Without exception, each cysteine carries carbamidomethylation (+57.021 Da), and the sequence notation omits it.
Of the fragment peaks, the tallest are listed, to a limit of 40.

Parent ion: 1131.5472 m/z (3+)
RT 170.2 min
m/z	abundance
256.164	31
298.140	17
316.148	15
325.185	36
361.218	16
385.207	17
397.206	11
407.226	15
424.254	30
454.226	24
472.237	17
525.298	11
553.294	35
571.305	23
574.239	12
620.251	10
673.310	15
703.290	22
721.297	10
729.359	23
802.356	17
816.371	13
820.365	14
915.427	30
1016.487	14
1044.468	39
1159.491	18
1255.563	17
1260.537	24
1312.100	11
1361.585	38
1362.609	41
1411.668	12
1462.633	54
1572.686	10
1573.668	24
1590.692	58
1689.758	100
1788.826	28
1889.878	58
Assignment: GVVESVVTIEDDFITVVQTTTDEGESGSHSVR
How sure: almost certain
Chemical formula: C143H230N38O57
Theoretical neutral mass: 3391.6267 Da
Precursor error: -2.0 ppm
Explained intensity: 70%
Protein: Microtubule-associated protein 2 (Map2, P20357)
Protein's organism: Mus musculus
Neutral mass: 3391.620 Da
Fragment matches: 256.164 -> b3, 298.140 -> internal VES-H2O, 316.148 -> internal VES, 361.218 -> y3, 385.207 -> b4, 454.226 -> b5-H2O, 472.237 -> b5, 553.294 -> b6-H2O, 571.305 -> b6, 729.359 -> y7, 915.427 -> y9, 1044.468 -> y10, 1159.491 -> y11, 1260.537 -> y12, 1361.585 -> y13, 1411.668 -> y26++, 1462.633 -> y14, 1572.686 -> y15-H2O, 1573.668 -> y15-NH3, 1590.692 -> y15, 1689.758 -> y16, 1788.826 -> y17, 1889.878 -> y18

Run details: Organism(s): Mus musculus. Experimental condition: treatment: proximity labeling with Lamp1 bait. Protein cleavage by trypsin. Precursors were fragmented using HCD; instrument: Q Exactive.